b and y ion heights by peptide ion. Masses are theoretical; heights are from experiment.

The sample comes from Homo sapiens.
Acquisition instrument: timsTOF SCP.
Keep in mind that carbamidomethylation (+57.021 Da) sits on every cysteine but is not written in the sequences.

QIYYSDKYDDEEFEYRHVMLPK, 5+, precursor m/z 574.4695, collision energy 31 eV
244.166   7461 [y2] | 357.250   3923 [y3] | 405.213   5771 [b3] | 488.290   7769 [y4] | 586.816   6694 [y9^2] | 660.350   2615 [y10^2]
724.871   8076 [y11^2] | 985.951   10000 [y15^2]

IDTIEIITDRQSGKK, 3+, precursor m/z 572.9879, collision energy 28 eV
229.118   5117 [b2] | 275.208   4148 [y2] | 330.166   5576 [b3] | 419.261   4331 [y4] | 460.251   3503 [y8^2] | 516.793   5942 [y9^2]
547.320   3271 [y5] | 572.293   2258 [b5] | 573.336   5713 [y10^2] | 637.857   8892 [y11^2] | 694.399   6221 [y12^2] | 703.421   5347 [y6]
721.878   3457 [b13^2] | 744.923   6270 [y13^2] | 802.436   10000 [y14^2] | 818.448   3225 [y7] | 919.496   3225 [y8] | 1032.580   1383 [y9]

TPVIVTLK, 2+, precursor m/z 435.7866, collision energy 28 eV
260.197   1660 [y2] | 298.176   1120 [b3] | 361.245   5386 [y3] | 411.260   1776 [b4] | 460.313   4749 [y4] | 510.329   2549 [b5]
573.397   10000 [y5] | 611.376   1796 [b6] | 672.465   4575 [y6] | 769.518   1197 [y7]

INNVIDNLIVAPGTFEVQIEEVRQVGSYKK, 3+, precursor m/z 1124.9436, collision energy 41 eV
441.246   10000 [b4] | 525.303   5332 [y4] | 554.330   4834 [b5] | 582.325   3501 [y5] | 1108.636   6665 [b10] | 1133.097   5752 [y20^2]
1179.673   4417 [b11] | 1182.632   5752 [y21^2]

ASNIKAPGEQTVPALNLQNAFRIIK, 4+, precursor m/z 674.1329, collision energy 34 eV
386.203   6826 [b4] | 529.382   3809 [y4] | 749.449   10000 [y13^2] | 796.426   6587 [b16^2] | 849.507   3174 [y15^2] | 861.531   4207 [y7]
868.452   4602 [b9] | 996.511   2698 [b10] | 1698.006   714 [y15]

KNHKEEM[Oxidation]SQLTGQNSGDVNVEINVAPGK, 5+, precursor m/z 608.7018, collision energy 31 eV
301.187   10000 [y3] | 349.713   7383 [y7^2] | 372.224   4900 [y4] | 380.204   6709 [b3] | 457.213   8726 [b7^2] | 471.293   5234 [y5]
500.729   6177 [b8^2] | 508.299   7114 [b4] | 564.759   9663 [b9^2] | 585.336   7852 [y6] | 621.301   5503 [b10^2] | 671.825   4697 [b11^2]
698.420   3354 [y7] | 700.335   5034 [b12^2] | 764.365   5908 [b13^2] | 821.386   6709 [b14^2] | 827.462   5640 [y8] | 913.420   3623 [b7]
926.531   3691 [y9] | 950.926   6108 [b17^2] | 1000.461   5972 [b18^2] | 1040.573   3623 [y10] | 1057.482   5503 [b19^2] | 1171.537   4363 [b21^2]